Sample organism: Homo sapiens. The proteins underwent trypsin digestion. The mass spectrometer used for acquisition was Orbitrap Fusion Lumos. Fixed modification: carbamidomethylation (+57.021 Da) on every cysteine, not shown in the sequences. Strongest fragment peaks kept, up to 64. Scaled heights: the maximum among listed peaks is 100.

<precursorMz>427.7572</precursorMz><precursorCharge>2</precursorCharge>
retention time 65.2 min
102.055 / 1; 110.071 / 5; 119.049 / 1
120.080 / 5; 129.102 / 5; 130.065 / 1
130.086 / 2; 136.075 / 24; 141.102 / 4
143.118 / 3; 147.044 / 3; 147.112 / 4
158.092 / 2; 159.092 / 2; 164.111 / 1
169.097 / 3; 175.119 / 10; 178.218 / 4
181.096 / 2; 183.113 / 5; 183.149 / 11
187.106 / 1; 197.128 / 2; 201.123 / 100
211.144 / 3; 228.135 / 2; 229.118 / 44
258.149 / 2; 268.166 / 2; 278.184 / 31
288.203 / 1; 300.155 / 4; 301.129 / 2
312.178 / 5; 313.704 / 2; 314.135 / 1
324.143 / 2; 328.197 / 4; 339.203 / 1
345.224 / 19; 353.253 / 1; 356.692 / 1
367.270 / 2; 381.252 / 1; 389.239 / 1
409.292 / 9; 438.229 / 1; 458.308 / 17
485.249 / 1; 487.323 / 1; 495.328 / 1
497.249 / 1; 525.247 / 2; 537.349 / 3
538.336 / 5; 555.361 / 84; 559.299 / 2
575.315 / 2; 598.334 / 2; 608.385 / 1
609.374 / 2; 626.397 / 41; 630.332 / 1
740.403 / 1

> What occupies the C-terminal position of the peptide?
Arginine, R.

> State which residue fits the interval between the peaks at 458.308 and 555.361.
The step is 97.053; proline (P) has residue mass 97.053 and matches it.

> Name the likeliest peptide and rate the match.
1) DLAPIGIR | 99%

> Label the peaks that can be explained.
141.102 internal AP-CO, 158.092 y1-NH3, 169.097 internal AP, 175.119 y1, 183.149 internal PI-CO, 201.123 a2, 211.144 internal PI, 229.118 b2, 268.166 internal PIG, 278.184 y5++, 288.203 y2, 300.155 b3, 313.704 y6++, 328.197 y3-NH3, 339.203 internal APIG, 345.224 y3, 381.252 internal PIGI, 458.308 y4, 538.336 y5-NH3, 555.361 y5, 609.374 y6-NH3, 626.397 y6

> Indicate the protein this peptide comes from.
3-hydroxyacyl-CoA dehydrogenase type-2 (HSD17B10, Q99714), residues 185 to 192.

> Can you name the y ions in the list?
y1, y2, y3, y4, y5 and y6.

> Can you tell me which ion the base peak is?
m/z 201.123 is due to a2, that is, the first 2 residues (DL), charge 1+, minus CO.

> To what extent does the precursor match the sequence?
The calculated m/z comes out at 427.7584, for an error of -2.7 ppm.